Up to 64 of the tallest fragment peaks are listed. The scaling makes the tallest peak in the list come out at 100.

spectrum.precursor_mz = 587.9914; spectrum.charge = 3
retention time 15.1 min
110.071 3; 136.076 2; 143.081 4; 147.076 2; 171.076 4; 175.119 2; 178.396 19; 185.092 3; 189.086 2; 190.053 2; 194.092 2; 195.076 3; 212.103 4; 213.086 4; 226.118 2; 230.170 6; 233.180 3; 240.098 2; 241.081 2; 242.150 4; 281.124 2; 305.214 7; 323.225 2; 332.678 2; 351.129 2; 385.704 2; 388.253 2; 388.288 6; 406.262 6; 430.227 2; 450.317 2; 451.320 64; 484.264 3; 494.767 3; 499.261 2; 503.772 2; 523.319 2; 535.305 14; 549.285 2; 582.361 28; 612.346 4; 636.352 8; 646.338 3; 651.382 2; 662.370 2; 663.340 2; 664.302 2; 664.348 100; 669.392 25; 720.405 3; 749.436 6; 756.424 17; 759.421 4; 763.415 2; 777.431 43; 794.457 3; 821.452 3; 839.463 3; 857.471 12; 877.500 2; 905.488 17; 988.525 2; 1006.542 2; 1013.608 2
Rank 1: [TMTpro]-TEELQTSSMK[TMTpro]
Match probability: 0.99
PTMs: a TMTpro tag on the N-terminus and a TMTpro tag on K10; Elemental formula: C62[13C]14H130N14[15N]4O26S; Calculated monoisotopic mass: 1760.9475 Da; Bond coverage: 9 of 9; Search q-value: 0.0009; Species: Saccharomyces cerevisiae; Precursor neutral mass: 1760.952 Da; Residues the ladder does not order: none
Peak assignments: 171.076 = TS-H2O internal, 189.086 = TS internal, 242.150 = LQ internal, 305.214 = cleaved tag, 406.262 = b(1), 430.227 = LQTS internal, 451.320 = y(1), 484.264 = y(6)-H2O++, 535.305 = b(2), 582.361 = y(2), 636.352 = a(3), 646.338 = b(3)-H2O, 651.382 = y(3)-H2O, 664.348 = b(3), 669.392 = y(3), 749.436 = a(4), 756.424 = y(4), 759.421 = b(4)-H2O, 777.431 = b(4), 839.463 = y(5)-H2O, 857.471 = y(5), 877.500 = a(5), 905.488 = b(5), 988.525 = b(6)-H2O, 1006.542 = b(6)

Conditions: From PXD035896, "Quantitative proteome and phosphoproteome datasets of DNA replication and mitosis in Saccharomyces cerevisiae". The sample derives from Saccharomyces cerevisiae. Sample conditions: strain: W303; material: cells; genotype: wild type; medium: YEPD (yeast extract, peptone, glucose); method: TMT isobaric labelling. enzyme=trypsin. These are HCD spectra.